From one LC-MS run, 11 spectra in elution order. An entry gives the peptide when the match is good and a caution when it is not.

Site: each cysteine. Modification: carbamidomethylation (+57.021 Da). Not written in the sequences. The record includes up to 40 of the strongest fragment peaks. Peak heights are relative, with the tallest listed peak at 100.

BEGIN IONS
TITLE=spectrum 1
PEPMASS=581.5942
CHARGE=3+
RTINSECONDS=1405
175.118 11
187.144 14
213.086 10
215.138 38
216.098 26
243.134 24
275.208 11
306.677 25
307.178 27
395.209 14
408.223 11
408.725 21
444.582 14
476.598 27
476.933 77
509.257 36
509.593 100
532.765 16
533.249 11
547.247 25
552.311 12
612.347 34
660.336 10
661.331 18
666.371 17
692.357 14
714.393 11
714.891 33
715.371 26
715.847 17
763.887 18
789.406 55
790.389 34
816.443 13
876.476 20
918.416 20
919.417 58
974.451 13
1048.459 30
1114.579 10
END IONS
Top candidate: LTSS[+79.9663]CPDLPSQSDKK
Confidence: tentative
Other candidates: LTS[+79.9663]SCPDLPSQSDKK (doubtful)
Species: Mus musculus
Marked peaks (best match): y2 = 275.21 | y6 = 692.36 | y7 = 789.41 | y7(2+) = 395.21 | y9(2+) = 509.26 | y10 = 1114.58 | b2 = 215.14 | a2 = 187.14

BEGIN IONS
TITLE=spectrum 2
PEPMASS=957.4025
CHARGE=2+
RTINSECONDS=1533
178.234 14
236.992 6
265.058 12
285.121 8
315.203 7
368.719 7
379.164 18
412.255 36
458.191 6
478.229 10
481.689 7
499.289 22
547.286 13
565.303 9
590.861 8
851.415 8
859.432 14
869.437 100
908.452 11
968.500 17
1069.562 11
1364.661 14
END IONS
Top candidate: SS[+79.9663]QPS[+79.9663]PTTVPASDSPPAK
Confidence: tentative
Other candidates: S[+79.9663]SQPS[+79.9663]PTTVPASDSPPAK (doubtful); SSQPS[+79.9663]PT[+79.9663]TVPASDSPPAK (doubtful)
Species: Mus musculus
Marked peaks (best match): y3 = 315.20 | y4 = 412.26 | y5 = 499.29 | y9 = 869.44 | y10 = 968.50 | y11 = 1069.56 | b3-H3PO4 = 285.12 | int(PS[+79.9663]) = 265.06 | int(PASDS) = 458.19

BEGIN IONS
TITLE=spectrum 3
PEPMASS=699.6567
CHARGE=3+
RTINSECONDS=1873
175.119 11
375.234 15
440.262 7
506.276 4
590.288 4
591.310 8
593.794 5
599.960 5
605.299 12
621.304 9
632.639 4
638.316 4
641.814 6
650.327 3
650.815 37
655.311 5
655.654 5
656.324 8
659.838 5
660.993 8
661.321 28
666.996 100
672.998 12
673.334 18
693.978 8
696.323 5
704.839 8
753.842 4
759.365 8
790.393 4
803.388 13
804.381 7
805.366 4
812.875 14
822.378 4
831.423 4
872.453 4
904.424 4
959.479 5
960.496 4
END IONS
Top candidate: NAHS[+79.9663]RLESYRPDTDLSR
Confidence: fairly confident
Mods: phosphorylation on S4 | Error: +2.2 ppm | Species: Mus musculus | Order not shown by the fragments: N1-E7, S8-Y9, T13-D14, L15-S16
Marked peaks: y1 = 175.12 | y3 = 375.23 | y5 = 591.31 | y7 = 803.39 | y8 = 959.48 | y10(2+) = 605.30 | b11(2+) = 696.32 | b12(2+) = 753.84 | b7-H3PO4 = 790.39 | b12-H3PO4(2+) = 704.84 | b14-H3PO4(2+) = 812.88 | parent-H3PO4(3+) = 667.00 | parent-NH3(3+) = 693.98

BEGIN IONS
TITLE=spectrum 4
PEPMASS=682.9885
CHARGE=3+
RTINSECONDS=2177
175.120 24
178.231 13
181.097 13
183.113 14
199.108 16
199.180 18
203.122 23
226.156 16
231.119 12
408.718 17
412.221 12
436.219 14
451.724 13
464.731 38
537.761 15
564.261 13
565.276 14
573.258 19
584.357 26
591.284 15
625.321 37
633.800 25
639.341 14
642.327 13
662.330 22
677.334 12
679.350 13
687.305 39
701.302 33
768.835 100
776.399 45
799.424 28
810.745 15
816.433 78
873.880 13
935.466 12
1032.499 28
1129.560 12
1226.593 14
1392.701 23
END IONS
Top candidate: VMPTKS[+79.9663]PPPPGGGSLGMNSR
Confidence: leaning
Other candidates: VMPT[+79.9663]KSPPPPGGGSLGMNSR (doubtful)
Species: Mus musculus
Marked peaks (best match): y1 = 175.12 | y5 = 564.26 | y6 = 677.33 | y11 = 1032.50 | y12 = 1129.56 | y12(2+) = 565.28 | y13 = 1226.59 | y14(2+) = 662.33 | b2 = 231.12 | a2 = 203.12

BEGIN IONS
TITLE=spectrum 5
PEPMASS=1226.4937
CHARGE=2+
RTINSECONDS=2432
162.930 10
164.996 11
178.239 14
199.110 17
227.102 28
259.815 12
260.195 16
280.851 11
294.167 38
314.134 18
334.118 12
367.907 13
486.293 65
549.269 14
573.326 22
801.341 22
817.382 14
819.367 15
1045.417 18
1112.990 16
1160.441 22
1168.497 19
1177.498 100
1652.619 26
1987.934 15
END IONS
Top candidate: RHS[+79.9663]WHDEDDETFDESPELK
Confidence: confident
Mods: phosphorylation on S3 | Error: +3.1 ppm | Species: Mus musculus | Order not shown by the fragments: R1-H2, S3-F12, D13-E14, P16-E17, L18-K19
Marked peaks: y2 = 260.20 | y4 = 486.29 | y5 = 573.33 | y7 = 817.38 | b2 = 294.17 | b4-H3PO4 = 549.27 | b6-H3PO4 = 801.34 | b8-H3PO4 = 1045.42 | b9-H3PO4 = 1160.44 | b13-H3PO4 = 1652.62 | parent-H3PO4(2+) = 1177.50 | int(PE) = 227.10 | int(ESP) = 314.13

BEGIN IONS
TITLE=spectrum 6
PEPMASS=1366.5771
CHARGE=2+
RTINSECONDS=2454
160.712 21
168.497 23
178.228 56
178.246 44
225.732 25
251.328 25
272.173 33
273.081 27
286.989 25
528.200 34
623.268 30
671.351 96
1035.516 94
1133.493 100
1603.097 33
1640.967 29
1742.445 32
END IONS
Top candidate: QAEDTISNASSQLSS[+79.9663]PPTS[+79.9663]PQSSPR
Confidence: doubtful
Other candidates: QAEDTIS[+79.9663]NASSQLSSPPTS[+79.9663]PQSSPR (doubtful); QAEDTISNAS[+79.9663]SQLSSPPTS[+79.9663]PQSSPR (doubtful); QAEDTISNASS[+79.9663]QLSSPPTS[+79.9663]PQSSPR (doubtful)
Marked peaks (best match): y2 = 272.17 | y6 = 671.35 | y10 = 1133.49 | y10-H3PO4 = 1035.52 | b5-NH3 = 528.20

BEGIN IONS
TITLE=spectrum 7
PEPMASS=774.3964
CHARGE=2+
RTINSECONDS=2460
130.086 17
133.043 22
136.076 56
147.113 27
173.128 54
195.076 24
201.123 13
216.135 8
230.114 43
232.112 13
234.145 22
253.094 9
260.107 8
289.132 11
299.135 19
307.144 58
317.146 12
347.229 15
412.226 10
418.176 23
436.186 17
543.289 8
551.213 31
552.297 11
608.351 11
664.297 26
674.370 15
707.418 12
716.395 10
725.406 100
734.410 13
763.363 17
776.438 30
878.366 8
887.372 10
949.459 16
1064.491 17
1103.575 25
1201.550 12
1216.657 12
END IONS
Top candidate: RAPSPVVS[+79.9663]PTELSK
Confidence: confident
Mods: phosphorylation on S8 | Error: +1.7 ppm | Species: Mus musculus | Order not shown by the fragments: R1-S4, P5-V6, P9-E11
Marked peaks: y1 = 147.11 | y2 = 234.15 | y3 = 347.23 | y6 = 674.37 | b4 = 412.23 | b6 = 608.35 | b7 = 707.42 | b11 = 1201.55 | y1-NH3 = 130.09 | y2-H2O = 216.14 | b8-H3PO4 = 776.44 | b11-H3PO4 = 1103.58 | b11-H3PO4(2+) = 552.30 | b12-H3PO4 = 1216.66 | parent-H3PO4(2+) = 725.41

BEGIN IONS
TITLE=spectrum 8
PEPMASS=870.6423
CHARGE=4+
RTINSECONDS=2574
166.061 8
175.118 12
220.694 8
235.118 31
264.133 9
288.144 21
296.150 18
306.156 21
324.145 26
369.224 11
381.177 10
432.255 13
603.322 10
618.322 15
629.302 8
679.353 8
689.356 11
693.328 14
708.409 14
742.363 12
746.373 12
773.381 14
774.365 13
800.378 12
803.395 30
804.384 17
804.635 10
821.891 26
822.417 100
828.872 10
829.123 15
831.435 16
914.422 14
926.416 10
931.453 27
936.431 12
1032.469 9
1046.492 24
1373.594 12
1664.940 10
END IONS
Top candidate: APHWTSASLTEAAAHPHS[+79.9663]PEM[+15.9949]KDQGGAGEGLSR
Confidence: tentative
Other candidates: APHWTS[+79.9663]ASLTEAAAHPHSPEM[+15.9949]KDQGGAGEGLSR (doubtful); APHWTSAS[+79.9663]LTEAAAHPHSPEM[+15.9949]KDQGGAGEGLSR (doubtful); APHWTSASLT[+79.9663]EAAAHPHSPEM[+15.9949]KDQGGAGEGLSR (doubtful)
Species: Mus musculus
Marked peaks (best match): y1 = 175.12 | y4 = 432.26 | y6 = 618.32 | y7 = 689.36 | y8 = 746.37 | y9 = 803.40 | y10 = 931.45 | y11 = 1046.49 | y15(2+) = 774.37 | b3 = 306.16 | y10-NH3 = 914.42 | y15-CH4SO(2+) = 742.36 | b3-H2O = 288.14

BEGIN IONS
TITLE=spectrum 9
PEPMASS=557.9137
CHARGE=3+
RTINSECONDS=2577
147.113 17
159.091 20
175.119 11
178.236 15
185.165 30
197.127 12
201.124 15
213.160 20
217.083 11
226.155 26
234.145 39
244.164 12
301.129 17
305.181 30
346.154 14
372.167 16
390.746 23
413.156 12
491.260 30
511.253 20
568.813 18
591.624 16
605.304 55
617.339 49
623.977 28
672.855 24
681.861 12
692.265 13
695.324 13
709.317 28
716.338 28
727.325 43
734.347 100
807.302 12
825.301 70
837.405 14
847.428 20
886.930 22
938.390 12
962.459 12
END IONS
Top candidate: KPS[+79.9663]SETDIENWASK
Confidence: tentative
Other candidates: KPSS[+79.9663]ETDIENWASK (tentative)
Species: Mus musculus
Marked peaks (best match): y1 = 147.11 | y2 = 234.15 | y3 = 305.18 | y4 = 491.26 | y5 = 605.30 | y6 = 734.35 | y7 = 847.43 | y8 = 962.46 | b2 = 226.16 | b7 = 825.30 | b7(2+) = 413.16 | b8 = 938.39 | y6-H2O = 716.34 | b5-H3PO4 = 511.25 | b6-H2O = 692.27 | b7-H3PO4 = 727.33 | int(SE) = 217.08 | int(NW) = 301.13 | int(NWA) = 372.17 | W immonium = 159.09

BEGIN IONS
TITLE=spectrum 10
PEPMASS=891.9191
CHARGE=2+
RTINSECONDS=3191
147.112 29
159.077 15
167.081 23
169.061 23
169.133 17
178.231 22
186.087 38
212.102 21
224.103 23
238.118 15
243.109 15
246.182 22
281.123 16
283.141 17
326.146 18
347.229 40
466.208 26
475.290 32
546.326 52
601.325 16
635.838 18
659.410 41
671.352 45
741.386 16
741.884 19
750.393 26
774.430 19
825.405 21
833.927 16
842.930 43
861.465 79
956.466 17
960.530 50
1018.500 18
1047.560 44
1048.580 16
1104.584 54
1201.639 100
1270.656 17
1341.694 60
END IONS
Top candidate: GQGTAS[+79.9663]PGSVSDLAQTVK
Confidence: confident
Mods: phosphorylation on S6 | Error: +2.2 ppm | Species: Mus musculus | Order not shown by the fragments: G1-Q2, T4-S6
Marked peaks: y1 = 147.11 | y2 = 246.18 | y3 = 347.23 | y4 = 475.29 | y5 = 546.33 | y6 = 659.41 | y7 = 774.43 | y8 = 861.47 | y9 = 960.53 | y10 = 1047.56 | y11 = 1104.58 | y12 = 1201.64 | y12(2+) = 601.33 | b2 = 186.09 | b3 = 243.11 | y13-H3PO4 = 1270.66 | y13-H3PO4(2+) = 635.84 | y14-H3PO4 = 1341.69 | y14-H3PO4(2+) = 671.35 | y16-H3PO4(2+) = 750.39 | b2-NH3 = 169.06 | b4-H2O = 326.15 | parent-H3PO4(2+) = 842.93 | int(GT) = 159.08

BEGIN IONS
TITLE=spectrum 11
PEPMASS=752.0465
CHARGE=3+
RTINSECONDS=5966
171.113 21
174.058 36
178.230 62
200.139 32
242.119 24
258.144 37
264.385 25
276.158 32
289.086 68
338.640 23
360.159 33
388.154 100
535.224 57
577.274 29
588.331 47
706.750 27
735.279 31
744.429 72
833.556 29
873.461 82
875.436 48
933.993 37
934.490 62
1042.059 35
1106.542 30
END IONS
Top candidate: [+42.0106]-MDVFMKGLSMAKEGVVAAAEK
Confidence: fairly confident
Mods: acetylation on the N-terminus | Error: -1.4 ppm | Species: Mus musculus | Order not shown by the fragments: M5-K12, G14-V15, V16-A19, E20-K21
Marked peaks: y2 = 276.16 | y6 = 588.33 | y8 = 744.43 | y9 = 873.46 | y18(2+) = 933.99 | b1 = 174.06 | b2 = 289.09 | b3 = 388.15 | b4 = 535.22 | y2-H2O = 258.14 | a3 = 360.16 | int(GL) = 171.11 | int(AK) = 200.14 | y18(2+) 13C = 934.49

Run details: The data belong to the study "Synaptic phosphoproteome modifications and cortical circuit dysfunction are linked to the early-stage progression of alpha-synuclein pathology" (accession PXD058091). This one is from Mus musculus. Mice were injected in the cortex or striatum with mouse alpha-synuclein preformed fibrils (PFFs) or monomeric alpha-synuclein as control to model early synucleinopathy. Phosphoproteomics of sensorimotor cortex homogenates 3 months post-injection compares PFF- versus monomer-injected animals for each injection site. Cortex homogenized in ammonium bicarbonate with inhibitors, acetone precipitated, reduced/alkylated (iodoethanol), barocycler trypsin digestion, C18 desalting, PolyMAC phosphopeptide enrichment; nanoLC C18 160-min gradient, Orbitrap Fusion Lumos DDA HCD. For digestion, trypsin was used. Spectra were acquired by HCD fragmentation; the instrument was Orbitrap Fusion Lumos.